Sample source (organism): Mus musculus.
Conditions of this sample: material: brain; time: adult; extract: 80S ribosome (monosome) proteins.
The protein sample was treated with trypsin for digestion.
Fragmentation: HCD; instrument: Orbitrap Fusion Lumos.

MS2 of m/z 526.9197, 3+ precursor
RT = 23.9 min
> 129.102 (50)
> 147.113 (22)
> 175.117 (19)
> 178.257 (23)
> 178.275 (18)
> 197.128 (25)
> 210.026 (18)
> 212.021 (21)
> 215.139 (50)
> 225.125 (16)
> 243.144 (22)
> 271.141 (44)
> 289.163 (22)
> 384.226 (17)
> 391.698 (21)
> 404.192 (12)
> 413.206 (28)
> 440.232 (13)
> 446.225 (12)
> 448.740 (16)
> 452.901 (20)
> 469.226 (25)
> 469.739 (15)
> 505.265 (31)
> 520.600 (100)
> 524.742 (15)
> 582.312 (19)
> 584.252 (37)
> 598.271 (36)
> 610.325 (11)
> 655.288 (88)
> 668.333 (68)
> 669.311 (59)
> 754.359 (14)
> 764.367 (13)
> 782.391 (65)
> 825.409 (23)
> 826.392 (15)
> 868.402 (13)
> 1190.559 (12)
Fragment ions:
ion	m/z
y1	175.12
y3	469.23
y4	584.25
y5	655.29
y6	754.36
y7	868.40
b7	825.41
b7^2	413.21
Call: KHIM[Oxidation]GQNVADYMR, secure, 99%
Modified residues: oxidation on M4; Chemical formula: C66H107N21O20S2; Precursor mass error: -4.4 ppm; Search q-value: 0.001; From protein: Large ribosomal subunit protein uL18 (Rpl5, P47962); Measured neutral mass: 1577.737 Da